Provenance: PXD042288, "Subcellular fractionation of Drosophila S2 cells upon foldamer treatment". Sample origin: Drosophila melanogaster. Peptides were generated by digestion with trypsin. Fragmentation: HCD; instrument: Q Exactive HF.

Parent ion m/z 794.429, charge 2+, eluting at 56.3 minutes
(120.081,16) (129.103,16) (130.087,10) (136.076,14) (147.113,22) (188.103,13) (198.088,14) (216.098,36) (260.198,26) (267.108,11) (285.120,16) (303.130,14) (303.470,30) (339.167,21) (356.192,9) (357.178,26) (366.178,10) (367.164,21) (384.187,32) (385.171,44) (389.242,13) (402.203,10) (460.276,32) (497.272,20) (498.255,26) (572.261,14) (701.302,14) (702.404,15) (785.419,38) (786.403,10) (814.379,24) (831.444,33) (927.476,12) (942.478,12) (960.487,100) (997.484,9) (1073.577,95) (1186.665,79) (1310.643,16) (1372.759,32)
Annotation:
147.113 → y1
260.198 → y2
389.242 → y3
460.276 → y4
702.404 → y6
831.444 → y7
960.487 → y8
1073.577 → y9
1186.665 → y10
1372.759 → y12
216.098 → b2
303.130 → b3
402.203 → b4
129.103 → y1-H2O
130.087 → y1-NH3
942.478 → y8-H2O
198.088 → b2-H2O
285.120 → b3-H2O
384.187 → b4-H2O
385.171 → b4-NH3
497.272 → b5-H2O
498.255 → b5-NH3
997.484 → b9-H2O
1310.643 → b12-H2O
188.103 → a2
785.419 → p-H2O^2+
Match: QSSVLIEEEIAEIK
Probability: 0.99
Modifications: none
Molecular formula: C69H118N16O26
Monoisotopic mass: 1586.8403 Da
Matched intensity: 77%
Cleavages seen: 11 of 13
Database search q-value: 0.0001